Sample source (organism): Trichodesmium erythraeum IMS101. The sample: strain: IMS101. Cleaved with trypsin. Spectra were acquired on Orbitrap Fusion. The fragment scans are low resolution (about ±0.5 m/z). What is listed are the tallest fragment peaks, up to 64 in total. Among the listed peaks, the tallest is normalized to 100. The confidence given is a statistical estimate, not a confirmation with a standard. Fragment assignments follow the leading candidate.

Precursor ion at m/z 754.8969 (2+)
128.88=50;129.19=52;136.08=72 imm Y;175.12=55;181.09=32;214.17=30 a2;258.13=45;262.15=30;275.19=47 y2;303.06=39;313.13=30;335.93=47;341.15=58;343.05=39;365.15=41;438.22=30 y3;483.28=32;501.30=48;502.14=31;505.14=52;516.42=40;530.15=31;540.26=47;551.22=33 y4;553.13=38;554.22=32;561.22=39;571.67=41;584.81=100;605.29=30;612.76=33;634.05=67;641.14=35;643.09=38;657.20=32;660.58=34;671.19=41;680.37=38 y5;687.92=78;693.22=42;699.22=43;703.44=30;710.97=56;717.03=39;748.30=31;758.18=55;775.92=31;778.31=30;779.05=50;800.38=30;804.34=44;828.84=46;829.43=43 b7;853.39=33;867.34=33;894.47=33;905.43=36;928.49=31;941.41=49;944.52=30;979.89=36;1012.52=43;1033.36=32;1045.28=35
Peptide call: KLSEEELEIYQK [90%]
Calculated mass: 1507.7770 Da
Precursor error: +1.5 ppm
Share of listed intensity explained: 11%
Cleavages seen: 4 of 11
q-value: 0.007
From protein: Chaperone DnaJ-like (Tery_4013, Q10XJ1)
Protein positions: 307-318
Neutral mass: 1507.779 Da
Residues whose order the peaks leave open: K1-L7, Q11-K12